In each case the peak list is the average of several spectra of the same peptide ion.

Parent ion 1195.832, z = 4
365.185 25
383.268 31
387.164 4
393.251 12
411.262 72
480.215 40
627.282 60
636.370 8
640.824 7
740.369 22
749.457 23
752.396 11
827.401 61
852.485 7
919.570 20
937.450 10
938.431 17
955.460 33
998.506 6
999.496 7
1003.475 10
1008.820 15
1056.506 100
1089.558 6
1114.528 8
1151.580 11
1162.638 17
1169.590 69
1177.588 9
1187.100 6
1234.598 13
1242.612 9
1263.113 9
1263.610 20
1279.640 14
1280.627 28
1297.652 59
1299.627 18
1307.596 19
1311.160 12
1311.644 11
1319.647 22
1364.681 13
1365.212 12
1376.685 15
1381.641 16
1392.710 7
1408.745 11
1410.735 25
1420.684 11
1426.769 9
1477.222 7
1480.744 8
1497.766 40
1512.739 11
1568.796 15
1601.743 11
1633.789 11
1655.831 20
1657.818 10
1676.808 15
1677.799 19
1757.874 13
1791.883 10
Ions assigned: y3 = 365.185, y4 = 480.215, y5 = 627.282, y6 = 740.369, y7 = 827.401, y8 = 955.460, y9 = 1056.506, y10 = 1169.590, y11 = 1297.652, y12 = 1410.735, y13 = 1497.766, y14 = 1568.796, y15 = 1655.831, y31++ = 1677.799, b4 = 411.262, b6 = 636.370, b7 = 749.457, b9 = 919.570, b12 = 1162.638, b14 = 1426.769, b17 = 1791.883, b22++ = 1177.588, b23++ = 1234.598, b24++ = 1263.113, b25++ = 1319.647, b26++ = 1376.685, b28++ = 1477.222, b29++ = 1512.739, y8-H2O = 937.450, y8-NH3 = 938.431, y10-H2O = 1151.580, y11-H2O = 1279.640, y11-NH3 = 1280.627, y11-NH3++ = 640.824, y12-H2O = 1392.710, y13-NH3 = 1480.744, b4-H2O = 393.251, b14-H2O = 1408.745, b32-NH3++ = 1633.789, a4 = 383.268, int(NSNA) = 387.164, b24++ M+1 = 1263.610
Peptide candidates:
1. SPLLPQLGLGADYTYSN[Deamidated]GYRDANGINSNATSASLQLTQSIFDMSK (confidence 75%)
2. SPLLPQLGLGADYTYSNGYRDAN[Deamidated]GINSNATSASLQLTQSIFDMSK (confidence 20%)
Localization is not certain.
Species: Escherichia coli

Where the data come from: Sample origin: Escherichia coli. Fragmentation: HCD.